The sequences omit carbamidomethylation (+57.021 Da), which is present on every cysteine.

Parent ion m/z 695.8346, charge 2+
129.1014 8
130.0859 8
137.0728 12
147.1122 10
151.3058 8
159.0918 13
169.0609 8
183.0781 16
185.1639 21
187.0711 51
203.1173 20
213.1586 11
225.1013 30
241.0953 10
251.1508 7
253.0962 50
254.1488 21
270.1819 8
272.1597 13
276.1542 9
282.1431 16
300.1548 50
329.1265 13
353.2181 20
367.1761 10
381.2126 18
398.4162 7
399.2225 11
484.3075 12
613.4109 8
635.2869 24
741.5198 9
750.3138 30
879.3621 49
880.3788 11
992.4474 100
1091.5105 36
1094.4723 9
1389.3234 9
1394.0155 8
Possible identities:
#1 EGLVLEDTEEEK (prob. 0.99)
PTMs: none
Elemental formula: C58H95N13O26
Calculated monoisotopic mass: 1389.6511 Da
Mass error: +2.5 ppm
Bonds covered: 8 of 11
Protein match: Histidine kinase/HSP90-like ATPase domain-containing protein (LOC112292028, A9TQU1)
Precursor neutral mass: 1389.655 Da
Order taken from the database: E1-G2, T8-E10
Identified fragments:
129.1014	y1-H2O
130.0859	y1-NH3
147.1122	y1
169.0609	b2-H2O
185.1639	int. LV-CO
187.0711	b2
213.1586	int. LV
270.1819	int. GLV
272.1597	a3
276.1542	y2
282.1431	b3-H2O
300.1548	b3
381.2126	b4-H2O
399.2225	b4
635.2869	y5
750.3138	y6
879.3621	y7
992.4474	y8
1091.5105	y9

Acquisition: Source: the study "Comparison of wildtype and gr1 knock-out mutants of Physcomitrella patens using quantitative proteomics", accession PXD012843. The sample is from Physcomitrium patens. Experimental condition: material: protonema; treatment: low light; mixed genotypes: wild type background (plastid roGFP2 sensor line) and gr1 knockout. For digestion, trypsin was used. Fragment spectra were generated by HCD and measured on Q Exactive.